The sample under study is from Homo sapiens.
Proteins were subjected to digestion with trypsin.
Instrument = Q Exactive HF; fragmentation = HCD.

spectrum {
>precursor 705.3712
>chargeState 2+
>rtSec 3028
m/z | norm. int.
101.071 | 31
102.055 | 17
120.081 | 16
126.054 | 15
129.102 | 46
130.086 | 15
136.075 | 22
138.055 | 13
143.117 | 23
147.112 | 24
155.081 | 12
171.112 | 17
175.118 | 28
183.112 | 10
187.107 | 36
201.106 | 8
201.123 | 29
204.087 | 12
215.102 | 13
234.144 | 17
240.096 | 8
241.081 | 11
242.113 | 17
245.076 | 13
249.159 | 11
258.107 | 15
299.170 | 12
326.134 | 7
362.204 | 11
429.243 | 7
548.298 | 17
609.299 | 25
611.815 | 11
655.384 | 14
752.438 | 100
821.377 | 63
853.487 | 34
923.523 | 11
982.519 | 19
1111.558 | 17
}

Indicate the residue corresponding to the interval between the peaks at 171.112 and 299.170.
Observed difference: 128.058. Matching residue: glutamine (Q). Residue mass: 128.059.

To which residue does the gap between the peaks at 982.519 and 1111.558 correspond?
Observed difference: 129.039. Matching residue: glutamate (E). Residue mass: 129.043.

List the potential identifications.
GIQEETPPAAQLR (confidence 0.99)

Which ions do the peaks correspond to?
101.07: imm Q, 102.06: imm E, 143.12: a2, 171.11: b2, 175.12: y1, 299.17: b3, 655.38: y6, 752.44: y7, 853.49: y8, 982.52: y9, 1111.56: y10